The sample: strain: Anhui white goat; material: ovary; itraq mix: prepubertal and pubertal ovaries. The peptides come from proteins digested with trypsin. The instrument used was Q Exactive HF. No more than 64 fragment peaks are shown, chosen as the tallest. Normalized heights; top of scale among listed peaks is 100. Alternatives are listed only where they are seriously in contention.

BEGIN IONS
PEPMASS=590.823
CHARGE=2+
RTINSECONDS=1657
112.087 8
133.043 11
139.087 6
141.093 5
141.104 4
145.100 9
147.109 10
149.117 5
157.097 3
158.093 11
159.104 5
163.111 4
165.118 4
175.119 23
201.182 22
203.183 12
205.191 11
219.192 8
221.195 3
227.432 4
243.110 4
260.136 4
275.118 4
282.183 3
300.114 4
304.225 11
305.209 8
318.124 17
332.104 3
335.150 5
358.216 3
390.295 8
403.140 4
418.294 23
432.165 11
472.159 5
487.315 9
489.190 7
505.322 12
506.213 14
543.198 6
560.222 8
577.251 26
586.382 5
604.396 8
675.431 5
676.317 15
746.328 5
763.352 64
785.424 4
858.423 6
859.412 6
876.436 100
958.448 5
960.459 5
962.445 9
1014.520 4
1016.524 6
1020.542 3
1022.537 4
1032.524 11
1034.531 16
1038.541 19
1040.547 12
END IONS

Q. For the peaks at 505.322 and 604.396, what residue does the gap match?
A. Subtraction gives 99.074, which matches the residue mass of valine (V) (99.068).

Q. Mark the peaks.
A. 763.352 = y7 | 577.251 = y5 | 175.119 = y1 | 418.294 = b1 | 318.124 = y2-NH3 | 676.317 = y6 | 506.213 = y4 | 505.322 = b2 | 158.093 = y1-NH3 | 432.165 = y3-NH3 | 133.043 = Imm-C(cam) | 487.315 = b2-H2O | 604.396 = b3 | 112.087 = Imm-R-NH3 | 560.222 = y5-NH3 | 390.295 = a1 | 489.190 = y4-NH3 | 335.150 = y2 | 586.382 = b3-H2O | 746.328 = y7-NH3 | 675.431 = b4 | 243.110 = internal-AGN | 403.140 = internal-AGNC(cam) | 332.104 = internal-GNC(cam)

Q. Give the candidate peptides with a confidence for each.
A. (itraq8)-LSVAGNC(cam)R (99%)

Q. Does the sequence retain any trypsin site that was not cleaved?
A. None present.

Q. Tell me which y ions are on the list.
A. y1, y2, y4, y5, y6 and y7.

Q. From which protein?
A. NADH-ubiquinone oxidoreductase 75 kDa subunit, mitochondrial (NDUFS1, A0A452EPE2), residues 69 to 76; it is shared, with other genes numbering 2.

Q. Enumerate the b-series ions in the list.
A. b1, b2, b3 and b4.